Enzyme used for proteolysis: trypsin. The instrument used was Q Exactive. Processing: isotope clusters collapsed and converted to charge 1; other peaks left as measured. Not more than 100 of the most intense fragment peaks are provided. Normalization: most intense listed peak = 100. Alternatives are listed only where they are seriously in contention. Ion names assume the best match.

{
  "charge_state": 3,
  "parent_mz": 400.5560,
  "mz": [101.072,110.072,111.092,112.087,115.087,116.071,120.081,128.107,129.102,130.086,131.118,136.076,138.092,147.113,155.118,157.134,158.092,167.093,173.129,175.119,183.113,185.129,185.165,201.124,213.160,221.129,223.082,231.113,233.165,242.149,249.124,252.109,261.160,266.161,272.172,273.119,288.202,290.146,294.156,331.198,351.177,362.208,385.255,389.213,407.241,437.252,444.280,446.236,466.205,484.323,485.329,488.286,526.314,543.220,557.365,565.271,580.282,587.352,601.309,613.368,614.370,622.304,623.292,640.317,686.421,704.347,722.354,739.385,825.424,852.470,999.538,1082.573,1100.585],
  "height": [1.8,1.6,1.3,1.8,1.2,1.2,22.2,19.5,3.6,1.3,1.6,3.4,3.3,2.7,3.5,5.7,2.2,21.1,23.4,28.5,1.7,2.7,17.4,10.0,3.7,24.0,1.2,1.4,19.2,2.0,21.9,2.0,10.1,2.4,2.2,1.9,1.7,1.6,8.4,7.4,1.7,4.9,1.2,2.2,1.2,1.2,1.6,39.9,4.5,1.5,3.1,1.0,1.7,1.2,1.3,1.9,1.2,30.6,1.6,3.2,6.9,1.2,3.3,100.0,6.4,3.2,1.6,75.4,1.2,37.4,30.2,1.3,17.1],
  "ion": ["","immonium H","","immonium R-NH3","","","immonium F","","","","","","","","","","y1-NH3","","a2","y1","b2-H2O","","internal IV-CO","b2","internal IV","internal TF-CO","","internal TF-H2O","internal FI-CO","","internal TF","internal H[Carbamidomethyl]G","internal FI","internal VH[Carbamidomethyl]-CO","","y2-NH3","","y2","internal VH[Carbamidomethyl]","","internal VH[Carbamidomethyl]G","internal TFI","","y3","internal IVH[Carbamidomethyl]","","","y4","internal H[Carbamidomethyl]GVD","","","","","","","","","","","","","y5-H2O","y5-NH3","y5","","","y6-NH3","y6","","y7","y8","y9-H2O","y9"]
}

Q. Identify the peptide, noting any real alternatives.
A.
  VTFIVH[Carbamidomethyl]GVDR: very likely, 90%

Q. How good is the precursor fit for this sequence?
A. Calculation gives m/z 400.5559, hence an error of +0.3 ppm.

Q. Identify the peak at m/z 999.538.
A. It is y8 at m/z 999.538: the last 8 residues (FIVHGVDR), charge 1+.

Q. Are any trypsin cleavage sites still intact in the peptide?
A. None were missed.